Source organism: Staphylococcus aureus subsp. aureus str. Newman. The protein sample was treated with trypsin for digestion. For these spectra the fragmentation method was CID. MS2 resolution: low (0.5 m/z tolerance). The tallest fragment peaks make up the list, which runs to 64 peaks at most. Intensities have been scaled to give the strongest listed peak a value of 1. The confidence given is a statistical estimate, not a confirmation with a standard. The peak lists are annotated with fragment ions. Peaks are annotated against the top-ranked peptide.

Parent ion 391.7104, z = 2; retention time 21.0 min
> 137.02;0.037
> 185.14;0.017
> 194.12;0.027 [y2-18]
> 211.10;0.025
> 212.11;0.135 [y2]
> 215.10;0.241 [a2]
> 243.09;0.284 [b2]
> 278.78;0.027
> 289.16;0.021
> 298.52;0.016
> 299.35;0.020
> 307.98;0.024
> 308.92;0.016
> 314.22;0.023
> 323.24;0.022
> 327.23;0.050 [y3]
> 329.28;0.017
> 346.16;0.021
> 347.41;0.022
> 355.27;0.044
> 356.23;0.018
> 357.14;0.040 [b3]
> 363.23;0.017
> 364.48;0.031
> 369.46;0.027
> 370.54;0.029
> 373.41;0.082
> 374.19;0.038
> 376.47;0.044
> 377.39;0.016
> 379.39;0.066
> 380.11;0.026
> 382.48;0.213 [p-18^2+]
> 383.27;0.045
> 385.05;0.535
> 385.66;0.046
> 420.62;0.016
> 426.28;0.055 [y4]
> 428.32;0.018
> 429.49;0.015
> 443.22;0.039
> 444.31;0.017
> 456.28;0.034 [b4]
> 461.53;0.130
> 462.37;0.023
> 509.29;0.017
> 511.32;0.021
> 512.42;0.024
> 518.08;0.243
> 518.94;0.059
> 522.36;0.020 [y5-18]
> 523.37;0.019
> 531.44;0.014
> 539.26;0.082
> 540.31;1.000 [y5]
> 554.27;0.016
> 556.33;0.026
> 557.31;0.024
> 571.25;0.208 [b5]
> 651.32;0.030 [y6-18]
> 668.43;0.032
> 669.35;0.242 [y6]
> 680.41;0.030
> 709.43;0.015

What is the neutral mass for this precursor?
Result 781.406 Da; calc: (m/z − 1.00728) × 2.

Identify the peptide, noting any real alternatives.
  IENVDGK(+8.01) (0.99)

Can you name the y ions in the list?
y2, y3, y4, y5 and y6.

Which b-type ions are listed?
b2, b3, b4 and b5.

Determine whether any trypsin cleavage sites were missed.
No, none.